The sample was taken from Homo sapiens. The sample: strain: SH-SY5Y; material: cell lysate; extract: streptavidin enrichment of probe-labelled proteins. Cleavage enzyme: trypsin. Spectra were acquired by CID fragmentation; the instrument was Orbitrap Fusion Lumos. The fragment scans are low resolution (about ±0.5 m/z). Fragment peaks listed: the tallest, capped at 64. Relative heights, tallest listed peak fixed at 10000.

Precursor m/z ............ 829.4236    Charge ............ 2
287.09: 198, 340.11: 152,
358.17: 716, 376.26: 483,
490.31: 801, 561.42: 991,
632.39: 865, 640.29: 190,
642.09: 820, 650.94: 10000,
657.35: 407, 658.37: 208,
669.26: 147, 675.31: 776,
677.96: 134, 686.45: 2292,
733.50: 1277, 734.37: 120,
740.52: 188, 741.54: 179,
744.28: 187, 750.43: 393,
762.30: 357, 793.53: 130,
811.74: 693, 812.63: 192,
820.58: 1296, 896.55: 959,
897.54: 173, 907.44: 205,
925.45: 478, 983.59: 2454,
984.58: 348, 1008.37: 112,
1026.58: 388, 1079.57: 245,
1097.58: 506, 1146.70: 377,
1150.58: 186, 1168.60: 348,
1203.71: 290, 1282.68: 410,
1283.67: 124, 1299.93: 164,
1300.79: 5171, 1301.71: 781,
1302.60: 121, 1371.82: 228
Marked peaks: {"y1": 376.26, "y2": 490.31, "y3": 561.42, "y4": 632.39, "y5": 733.50, "y6": 896.55, "y7": 983.59, "y8": 1146.70, "y9": 1203.71, "y10": 1300.79, "y10²⁺": 650.94, "y11": 1371.82, "y11²⁺": 686.45, "y12²⁺": 750.43, "b4": 358.17, "b7": 675.31, "b8": 762.30, "b9": 925.45, "b10": 1026.58, "b11": 1097.58, "b12": 1168.60, "y10-H2O²⁺": 642.09, "b7-H2O": 657.35, "b9-H2O": 907.44, "b11-H2O": 1079.57, "b12-H2O": 1150.58, "parent-H2O²⁺": 820.58, "y5 13C": 734.37, "y6 13C": 897.54, "y7 13C": 984.58, "y10 13C": 1301.71}
Candidate: TGQAPGYSYTAANK(tmt)
Certainty: high
Chemical formula: C70[13C]4H113N18[15N]O24
Calculated mass: 1656.8310 Da
Mass error: +1.0 ppm
Explained intensity: 91%
Backbone bonds with an ion: 12 of 13